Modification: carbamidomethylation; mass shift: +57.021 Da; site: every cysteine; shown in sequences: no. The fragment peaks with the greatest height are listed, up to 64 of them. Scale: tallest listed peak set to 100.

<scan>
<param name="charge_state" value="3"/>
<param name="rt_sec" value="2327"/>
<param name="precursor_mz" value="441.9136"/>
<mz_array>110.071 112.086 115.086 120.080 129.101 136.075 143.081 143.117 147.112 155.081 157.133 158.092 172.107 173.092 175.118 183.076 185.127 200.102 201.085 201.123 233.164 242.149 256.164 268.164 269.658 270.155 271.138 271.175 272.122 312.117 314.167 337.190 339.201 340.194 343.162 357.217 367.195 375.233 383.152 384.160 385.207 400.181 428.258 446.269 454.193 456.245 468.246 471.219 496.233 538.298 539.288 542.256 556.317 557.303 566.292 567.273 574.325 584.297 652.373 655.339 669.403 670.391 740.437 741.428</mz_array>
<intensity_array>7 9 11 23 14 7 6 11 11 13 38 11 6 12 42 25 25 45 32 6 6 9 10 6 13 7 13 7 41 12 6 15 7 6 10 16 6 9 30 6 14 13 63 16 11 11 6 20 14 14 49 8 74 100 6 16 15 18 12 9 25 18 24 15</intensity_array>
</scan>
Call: no peptide assigned

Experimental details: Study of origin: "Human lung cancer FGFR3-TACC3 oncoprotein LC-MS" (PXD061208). Taxon: Homo sapiens. Conditions of this sample: strain: A549; material: cell lysate immunoprecipitate; extract: anti-FLAG immunoprecipitation. The digest was prepared with trypsin. Note that the data were acquired on Orbitrap Exploris 480 with HCD fragmentation.